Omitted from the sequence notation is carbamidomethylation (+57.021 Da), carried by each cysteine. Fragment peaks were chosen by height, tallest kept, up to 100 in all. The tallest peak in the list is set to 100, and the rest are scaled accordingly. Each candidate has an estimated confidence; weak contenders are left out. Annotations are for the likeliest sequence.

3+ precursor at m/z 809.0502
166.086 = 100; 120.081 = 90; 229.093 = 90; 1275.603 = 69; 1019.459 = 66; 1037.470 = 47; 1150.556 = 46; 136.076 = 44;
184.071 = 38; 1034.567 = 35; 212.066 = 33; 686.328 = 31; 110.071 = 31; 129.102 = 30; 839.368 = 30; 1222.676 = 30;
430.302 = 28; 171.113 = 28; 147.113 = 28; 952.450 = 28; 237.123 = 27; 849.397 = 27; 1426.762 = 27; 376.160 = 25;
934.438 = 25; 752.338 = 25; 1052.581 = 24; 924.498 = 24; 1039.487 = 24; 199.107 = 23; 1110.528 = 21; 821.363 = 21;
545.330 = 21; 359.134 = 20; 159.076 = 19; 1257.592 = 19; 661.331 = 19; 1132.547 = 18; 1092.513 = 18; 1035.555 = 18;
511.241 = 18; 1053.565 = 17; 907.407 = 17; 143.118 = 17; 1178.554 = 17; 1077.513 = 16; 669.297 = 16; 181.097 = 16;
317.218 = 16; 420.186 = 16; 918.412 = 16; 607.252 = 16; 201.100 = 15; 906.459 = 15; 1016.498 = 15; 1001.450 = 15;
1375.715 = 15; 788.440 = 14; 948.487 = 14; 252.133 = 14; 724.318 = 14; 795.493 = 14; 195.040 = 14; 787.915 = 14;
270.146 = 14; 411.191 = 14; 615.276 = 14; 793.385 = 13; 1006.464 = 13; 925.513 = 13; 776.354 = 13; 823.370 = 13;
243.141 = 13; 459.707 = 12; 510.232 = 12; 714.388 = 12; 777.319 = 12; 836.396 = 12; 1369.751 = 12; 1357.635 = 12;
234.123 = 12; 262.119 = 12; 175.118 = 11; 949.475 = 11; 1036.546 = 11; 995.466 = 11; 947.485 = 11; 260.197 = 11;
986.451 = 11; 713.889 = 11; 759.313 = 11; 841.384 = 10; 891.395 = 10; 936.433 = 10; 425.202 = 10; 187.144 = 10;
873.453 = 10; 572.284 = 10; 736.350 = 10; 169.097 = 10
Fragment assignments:
y(1) +F 166.09
y(2) +A 237.12
y(6) 661.33
y(7) +D 776.35
y(8) +M 907.41
y(9) +V 1006.46
y(10) +A 1077.51
y(11) +T 1178.55
y(12) +P 1275.60
b(2) +KN 243.14
b(5) +PMT 572.28
b(6) +N 686.33
b(7) +Y 849.40
b(7)^2 425.20
b(8) +S 936.43
b(9) +T 1037.47
b(10) +I 1150.56
y(12)-18 1257.59
b(6)-17 669.30
b(8)-18 918.41
b(8)-18^2 459.71
b(9)-18 1019.46
b(9)-18^2 510.23
b(10)-18 1132.55
b(18)-17^2 986.45
PTA-18 internal 252.13
PTA internal 270.15
PMTNY internal 607.25
PTAVMD internal 615.28
imm. H 110.07
imm. F 120.08
imm. Y 136.08
Ranking:
1) KNPMTNYSTIPTAVMDHSISAF (high)
Modifications: none
Elemental formula: C106H165N27O34S2
Precursor mass error: -6.8 ppm
Bonds covered: 15 of 21
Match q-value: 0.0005
Protein's organism: Bos taurus
Measured neutral mass: 2424.129 Da
Order not fixed by the main ion series: K1-N2, P3-T5, H17-S20

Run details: The sample was sourced from Bos taurus. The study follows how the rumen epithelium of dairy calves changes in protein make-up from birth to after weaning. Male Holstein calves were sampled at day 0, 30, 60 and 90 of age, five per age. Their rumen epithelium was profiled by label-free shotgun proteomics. The sample: strain: Holstein; material: rumen epithelium. Proteolysis was carried out with trypsin. Setup: Q Exactive HF, HCD.